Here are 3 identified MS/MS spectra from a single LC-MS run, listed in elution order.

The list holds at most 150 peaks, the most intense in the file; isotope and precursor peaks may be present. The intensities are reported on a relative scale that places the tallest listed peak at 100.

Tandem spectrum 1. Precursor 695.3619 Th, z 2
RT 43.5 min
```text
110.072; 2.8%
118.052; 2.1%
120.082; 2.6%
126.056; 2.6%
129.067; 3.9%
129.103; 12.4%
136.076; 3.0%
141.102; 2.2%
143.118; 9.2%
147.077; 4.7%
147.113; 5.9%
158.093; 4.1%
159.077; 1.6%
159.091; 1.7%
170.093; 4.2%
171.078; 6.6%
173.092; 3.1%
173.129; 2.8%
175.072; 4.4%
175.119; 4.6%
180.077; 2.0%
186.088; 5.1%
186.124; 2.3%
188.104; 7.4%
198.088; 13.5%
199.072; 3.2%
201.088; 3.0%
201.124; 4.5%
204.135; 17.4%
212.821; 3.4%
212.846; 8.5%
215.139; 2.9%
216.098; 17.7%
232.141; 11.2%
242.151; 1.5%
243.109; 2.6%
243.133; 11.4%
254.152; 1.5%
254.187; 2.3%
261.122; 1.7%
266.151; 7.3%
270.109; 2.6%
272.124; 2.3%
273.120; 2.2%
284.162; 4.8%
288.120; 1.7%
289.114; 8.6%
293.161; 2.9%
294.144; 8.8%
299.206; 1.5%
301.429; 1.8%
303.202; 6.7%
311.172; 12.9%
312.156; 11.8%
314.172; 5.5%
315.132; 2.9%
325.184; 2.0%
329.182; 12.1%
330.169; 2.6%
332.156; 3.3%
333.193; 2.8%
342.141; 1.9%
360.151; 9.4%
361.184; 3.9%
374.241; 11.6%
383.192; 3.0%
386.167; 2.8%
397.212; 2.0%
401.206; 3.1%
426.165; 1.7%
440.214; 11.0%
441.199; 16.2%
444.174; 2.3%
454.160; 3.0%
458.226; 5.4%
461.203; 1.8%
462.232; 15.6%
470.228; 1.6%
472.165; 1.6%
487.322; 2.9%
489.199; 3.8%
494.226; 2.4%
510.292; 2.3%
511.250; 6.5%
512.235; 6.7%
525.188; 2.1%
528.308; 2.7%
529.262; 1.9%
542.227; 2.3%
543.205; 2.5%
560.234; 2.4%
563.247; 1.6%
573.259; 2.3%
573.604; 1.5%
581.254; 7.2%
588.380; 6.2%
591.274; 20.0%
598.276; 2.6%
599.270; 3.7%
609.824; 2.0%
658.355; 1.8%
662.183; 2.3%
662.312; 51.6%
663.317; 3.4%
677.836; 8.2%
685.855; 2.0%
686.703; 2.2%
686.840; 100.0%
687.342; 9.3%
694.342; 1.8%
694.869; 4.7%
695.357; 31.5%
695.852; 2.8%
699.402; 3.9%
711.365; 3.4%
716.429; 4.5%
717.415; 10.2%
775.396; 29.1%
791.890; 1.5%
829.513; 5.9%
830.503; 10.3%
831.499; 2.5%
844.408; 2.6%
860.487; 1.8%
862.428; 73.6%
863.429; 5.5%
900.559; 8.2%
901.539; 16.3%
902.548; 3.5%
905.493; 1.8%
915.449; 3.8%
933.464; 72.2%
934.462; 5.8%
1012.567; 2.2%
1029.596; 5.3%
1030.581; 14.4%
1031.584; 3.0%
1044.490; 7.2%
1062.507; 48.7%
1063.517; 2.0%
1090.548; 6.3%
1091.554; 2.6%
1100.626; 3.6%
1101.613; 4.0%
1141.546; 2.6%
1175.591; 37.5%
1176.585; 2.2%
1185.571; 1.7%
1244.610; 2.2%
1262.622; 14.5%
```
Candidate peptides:
1) SSNAEAIQ[Deamidated]TIAVGK, very strong
Bond coverage: 12 of 13
Measured neutral mass: 1388.709 Da
Residues whose order the peaks leave open: none
Peak labels: y1 = 147.113; y2 = 204.135; y3 = 303.202; y4 = 374.241; y5 = 487.322; y6 = 588.380; y7 = 717.415; y8 = 830.503; y9 = 901.539; y10 = 1030.581; y11 = 1101.613; b2 = 175.072; b3 = 289.114; b4 = 360.151; b5 = 489.199; b6 = 560.234; y1-H2O = 129.103; y2-H2O = 186.124; y7-H2O = 699.402; y10-H2O = 1012.567; b4-H2O = 342.141; b5-NH3 = 472.165; b6-H2O = 542.227; b6-NH3 = 543.205; a2 = 147.077; a3 = 261.122; a4 = 332.156; a5 = 461.203; int(AEA) = 272.124; int(SNA) = 273.120; int(EAI) = 314.172; int(NAE) = 315.132; int(NAEA) = 386.167; y8 M+1 = 831.499; y9 M+1 = 902.548; y10 M+1 = 1031.584

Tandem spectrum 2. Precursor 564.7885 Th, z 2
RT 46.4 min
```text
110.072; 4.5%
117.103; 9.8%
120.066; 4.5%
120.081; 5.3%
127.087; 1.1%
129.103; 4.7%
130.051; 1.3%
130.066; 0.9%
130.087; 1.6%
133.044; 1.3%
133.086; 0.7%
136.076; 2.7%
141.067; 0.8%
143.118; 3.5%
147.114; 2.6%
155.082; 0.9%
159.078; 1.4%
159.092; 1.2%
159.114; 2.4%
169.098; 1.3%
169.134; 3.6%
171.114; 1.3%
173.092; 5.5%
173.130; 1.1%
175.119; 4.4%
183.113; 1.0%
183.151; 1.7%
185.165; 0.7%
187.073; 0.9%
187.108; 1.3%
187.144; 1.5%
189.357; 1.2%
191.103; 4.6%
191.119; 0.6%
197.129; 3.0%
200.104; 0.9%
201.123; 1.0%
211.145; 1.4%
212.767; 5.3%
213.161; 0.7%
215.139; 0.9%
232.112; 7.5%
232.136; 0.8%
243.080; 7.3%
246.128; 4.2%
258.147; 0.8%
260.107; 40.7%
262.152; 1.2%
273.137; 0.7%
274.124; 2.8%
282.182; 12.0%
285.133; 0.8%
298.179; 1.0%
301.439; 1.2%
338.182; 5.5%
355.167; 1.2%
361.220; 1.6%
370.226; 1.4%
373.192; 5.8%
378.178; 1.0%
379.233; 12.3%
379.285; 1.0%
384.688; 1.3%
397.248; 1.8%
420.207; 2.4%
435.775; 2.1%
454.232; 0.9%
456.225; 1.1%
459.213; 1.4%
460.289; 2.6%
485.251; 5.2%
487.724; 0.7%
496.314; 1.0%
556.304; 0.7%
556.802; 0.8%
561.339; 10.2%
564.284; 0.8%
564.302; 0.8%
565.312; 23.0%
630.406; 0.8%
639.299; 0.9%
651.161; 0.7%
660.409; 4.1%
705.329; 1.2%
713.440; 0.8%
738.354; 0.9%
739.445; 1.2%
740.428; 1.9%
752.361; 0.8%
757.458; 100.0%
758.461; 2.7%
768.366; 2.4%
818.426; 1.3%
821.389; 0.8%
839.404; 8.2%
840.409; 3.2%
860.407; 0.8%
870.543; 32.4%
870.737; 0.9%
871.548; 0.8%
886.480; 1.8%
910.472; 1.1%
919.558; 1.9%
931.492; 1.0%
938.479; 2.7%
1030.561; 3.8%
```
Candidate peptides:
1) SIHFPGEAVAT, strong
Bond coverage: 7 of 10
Measured neutral mass: 1127.562 Da
Termini: one end was not made by the enzyme
Residues whose order the peaks leave open: S1-I2, P5-E7
Peak labels: y1 = 120.066; y2 = 191.103; b2 = 201.123; b3 = 338.182; b4 = 485.251; b7 = 768.366; b7²⁺ = 384.688; b8 = 839.404; b8²⁺ = 420.207; b9 = 938.479; y2-H2O = 173.092; b2-H2O = 183.113; b8-H2O = 821.389; a2 = 173.130; a9 = 910.472; imm H = 110.072; imm F = 120.081; b8 M+1 = 840.409

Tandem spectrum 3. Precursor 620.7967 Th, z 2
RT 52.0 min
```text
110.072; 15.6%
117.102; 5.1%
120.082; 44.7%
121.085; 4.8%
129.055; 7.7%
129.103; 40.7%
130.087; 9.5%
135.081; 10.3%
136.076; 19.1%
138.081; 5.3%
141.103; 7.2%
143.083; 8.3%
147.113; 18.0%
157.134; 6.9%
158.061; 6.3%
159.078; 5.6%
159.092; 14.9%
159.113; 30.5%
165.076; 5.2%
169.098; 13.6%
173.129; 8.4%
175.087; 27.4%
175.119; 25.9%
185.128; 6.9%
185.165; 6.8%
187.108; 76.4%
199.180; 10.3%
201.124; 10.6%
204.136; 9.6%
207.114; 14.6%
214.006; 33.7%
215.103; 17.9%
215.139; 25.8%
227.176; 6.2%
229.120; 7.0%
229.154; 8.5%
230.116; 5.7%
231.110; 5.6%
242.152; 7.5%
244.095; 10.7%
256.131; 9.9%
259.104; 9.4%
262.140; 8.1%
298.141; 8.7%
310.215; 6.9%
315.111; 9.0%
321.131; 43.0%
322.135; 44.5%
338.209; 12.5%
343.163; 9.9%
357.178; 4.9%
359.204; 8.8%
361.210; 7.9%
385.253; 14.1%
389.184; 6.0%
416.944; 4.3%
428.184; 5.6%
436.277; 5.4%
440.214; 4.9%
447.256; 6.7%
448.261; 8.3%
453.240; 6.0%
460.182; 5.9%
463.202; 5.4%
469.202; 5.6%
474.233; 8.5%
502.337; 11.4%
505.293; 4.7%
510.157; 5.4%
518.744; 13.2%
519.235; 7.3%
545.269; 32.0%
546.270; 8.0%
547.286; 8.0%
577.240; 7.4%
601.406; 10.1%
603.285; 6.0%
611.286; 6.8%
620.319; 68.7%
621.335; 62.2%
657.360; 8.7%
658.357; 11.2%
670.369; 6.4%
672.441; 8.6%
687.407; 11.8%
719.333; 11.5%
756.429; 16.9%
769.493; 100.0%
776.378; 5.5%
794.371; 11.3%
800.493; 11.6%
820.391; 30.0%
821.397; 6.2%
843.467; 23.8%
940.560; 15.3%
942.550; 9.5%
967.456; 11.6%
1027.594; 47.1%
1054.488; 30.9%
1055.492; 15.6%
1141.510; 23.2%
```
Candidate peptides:
1) VSSFTD[Carbamidomethyl]WVDK, strong
Bond coverage: 9 of 9
Measured neutral mass: 1239.579 Da
Residues whose order the peaks leave open: none
Peak labels: y1 = 147.113; y2 = 262.140; y3 = 361.210; y4 = 547.286; y5 = 719.333; y6 = 820.391; y7 = 967.456; y8 = 1054.488; y9 = 1141.510; b2 = 187.108; y1-H2O = 129.103; y1-NH3 = 130.087; y8-H2O²⁺ = 518.744; y8-NH3²⁺ = 519.235; b2-H2O = 169.098; b3-H2O = 256.131; a2 = 159.113; int(TD[Carbamidomethyl]W) = 460.182; imm F = 120.082; imm W = 159.092; imm F M+1 = 121.085; y6 M+1 = 821.397; y8 M+1 = 1055.492

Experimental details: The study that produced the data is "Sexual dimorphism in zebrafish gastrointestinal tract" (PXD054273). Taxon: Danio rerio. Conditions of this sample: material: gastrointestinal tract. The proteins had been digested by trypsin. Fragmentation was carried out by HCD, with Q Exactive HF as the instrument.